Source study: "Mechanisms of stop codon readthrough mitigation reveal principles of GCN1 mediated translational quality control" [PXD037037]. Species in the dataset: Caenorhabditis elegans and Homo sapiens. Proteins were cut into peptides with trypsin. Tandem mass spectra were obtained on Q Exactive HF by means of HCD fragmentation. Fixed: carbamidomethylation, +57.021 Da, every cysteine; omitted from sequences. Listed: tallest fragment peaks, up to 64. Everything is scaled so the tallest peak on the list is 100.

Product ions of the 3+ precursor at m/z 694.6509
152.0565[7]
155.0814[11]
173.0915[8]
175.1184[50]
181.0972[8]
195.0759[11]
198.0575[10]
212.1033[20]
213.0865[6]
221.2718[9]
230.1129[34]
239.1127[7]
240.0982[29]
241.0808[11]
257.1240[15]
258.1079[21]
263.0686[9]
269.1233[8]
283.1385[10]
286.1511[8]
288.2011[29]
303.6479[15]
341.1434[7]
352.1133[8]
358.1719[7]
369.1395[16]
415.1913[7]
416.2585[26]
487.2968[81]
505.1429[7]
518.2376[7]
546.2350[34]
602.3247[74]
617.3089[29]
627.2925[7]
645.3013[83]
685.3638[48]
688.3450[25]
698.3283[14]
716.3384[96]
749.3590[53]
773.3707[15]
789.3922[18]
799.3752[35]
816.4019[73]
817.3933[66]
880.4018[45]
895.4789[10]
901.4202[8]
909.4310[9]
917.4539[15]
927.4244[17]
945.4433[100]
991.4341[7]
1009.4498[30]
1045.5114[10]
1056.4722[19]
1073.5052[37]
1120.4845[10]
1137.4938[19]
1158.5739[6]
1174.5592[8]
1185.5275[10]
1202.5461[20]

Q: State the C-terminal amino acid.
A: Arginine [R].

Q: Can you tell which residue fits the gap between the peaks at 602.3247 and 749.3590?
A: The spacing of 147.0343 matches methionine (M) with oxidation, whose residue mass is 147.0354.

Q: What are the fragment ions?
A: b8 945.4433, b6 716.3384, b5 645.3013, y4 487.2968, y5 602.3247, y7-CH4SO 816.4019, b7 817.3933, y6 749.3590, y1 175.1184, y6-CH4SO 685.3638, y7 880.4018, b9 1073.5052, b7-H2O 799.3752, b4 546.2350, int. TQ 230.1129, y8 1009.4498, a5 617.3089, y2 288.2011, int. QE-H2O 240.0982, y3 416.2585, a6 688.3450, int. QE 258.1079, int. TQ-H2O 212.1033, b10 1202.5461, y9 1137.4938, b9-NH3 1056.4722, a7 789.3922, b8-H2O 927.4244, a8 917.4539, int. QQ 257.1240, b6-H2O 698.3283, int. AT-H2O 155.0814, a9 1045.5114, y9-NH3 1120.4845, b10-NH3 1185.5275, int. M(ox)D 263.0686, b2-NH3 269.1233, b2 286.1511, int. AT 173.0915, a4 518.2376, int. TQQ 358.1719, b5-H2O 627.2925, b3 415.1913, y8-H2O 991.4341

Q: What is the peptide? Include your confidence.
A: EREMVATQQEMM(ox)DAQLR, 98%

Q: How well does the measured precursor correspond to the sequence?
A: Theoretical m/z 694.6519; mass error -1.5 ppm.

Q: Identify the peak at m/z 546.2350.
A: The peak at m/z 546.2350 comes from b4, that is, the first 4 residues (EREM), charge 1+.

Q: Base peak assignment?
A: The ion observed at m/z 945.4433 is b8. It represents the first 8 residues (EREMVATQ), charge 1+.